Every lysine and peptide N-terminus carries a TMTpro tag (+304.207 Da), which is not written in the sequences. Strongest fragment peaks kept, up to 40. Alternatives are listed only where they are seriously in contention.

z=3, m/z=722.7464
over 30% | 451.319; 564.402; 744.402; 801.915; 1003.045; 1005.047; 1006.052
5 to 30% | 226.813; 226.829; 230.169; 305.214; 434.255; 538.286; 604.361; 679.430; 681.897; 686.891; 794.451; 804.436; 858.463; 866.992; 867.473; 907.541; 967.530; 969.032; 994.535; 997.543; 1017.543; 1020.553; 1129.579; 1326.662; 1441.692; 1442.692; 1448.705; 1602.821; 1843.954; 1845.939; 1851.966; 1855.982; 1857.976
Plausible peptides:
1. EAVAERDAIIDDLK [high, 99%]
Modifications: only the fixed ones | Error: -0.7 ppm | Matched intensity: 43% | Bonds covered: 9 of 13 | Residues the ladder does not order: A2-V3, A4-E5, R6-D7, A8-I9
Assigned peaks: 451.319 is y1; 564.402 is y2; 679.430 is y3; 794.451 is y4; 907.541 is y5; 681.897 is y9 2+; 866.992 is y13 2+; 434.255 is b1; 604.361 is b3; 804.436 is b5; 538.286 is b7 2+; 686.891 is b10 2+; 744.402 is b11 2+; 1602.821 is b12; 801.915 is b12 2+; 858.463 is b13 2+; 1129.579 is b8-NH3; 305.214 is tag ion

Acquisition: Proteins were subjected to digestion with trypsin. Mass spectrometer: Orbitrap Fusion Lumos.